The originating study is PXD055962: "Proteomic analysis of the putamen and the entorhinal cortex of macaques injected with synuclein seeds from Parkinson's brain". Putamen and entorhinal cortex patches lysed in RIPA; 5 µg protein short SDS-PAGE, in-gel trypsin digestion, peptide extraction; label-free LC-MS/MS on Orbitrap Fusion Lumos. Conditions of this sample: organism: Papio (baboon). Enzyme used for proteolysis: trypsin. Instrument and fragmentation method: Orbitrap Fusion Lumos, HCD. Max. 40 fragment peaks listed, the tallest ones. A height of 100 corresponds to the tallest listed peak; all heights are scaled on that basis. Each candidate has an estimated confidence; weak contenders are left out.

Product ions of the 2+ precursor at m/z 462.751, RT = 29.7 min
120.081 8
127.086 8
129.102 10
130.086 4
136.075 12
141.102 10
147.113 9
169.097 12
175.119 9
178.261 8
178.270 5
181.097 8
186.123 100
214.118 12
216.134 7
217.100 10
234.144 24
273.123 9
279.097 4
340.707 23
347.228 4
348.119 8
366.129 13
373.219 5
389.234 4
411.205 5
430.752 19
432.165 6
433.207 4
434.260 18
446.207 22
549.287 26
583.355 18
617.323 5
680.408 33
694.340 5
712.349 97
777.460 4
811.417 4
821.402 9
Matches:
  M(ox)PPPLPTR | 99%
Molecular formula: C41H69N11O11S; Backbone bonds with an ion: 5 of 7; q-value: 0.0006; Protein match: Glial fibrillary acidic protein (GFAP, A0A2I3NFW1); Location: 42-49; Observed mass: 923.487 Da; Residues the ladder does not order: P4-L5, P6-T7
Peak identities:
ion	m/z
y1	175.119
y3	373.219
y5	583.355
y6	680.408
y6++	340.707
y7	777.460
y7++	389.234
b2-CH4SO	181.097
a2	217.100
precursor-CH4SO++	430.752
Likely interfering peptide: NVYDSISK, charge 2, m/z 463.23; its peaks: y1 147.113, b2 214.118, y2 234.144, y3 347.228, y4 434.260, y5 549.287, y6 712.349, y7 811.417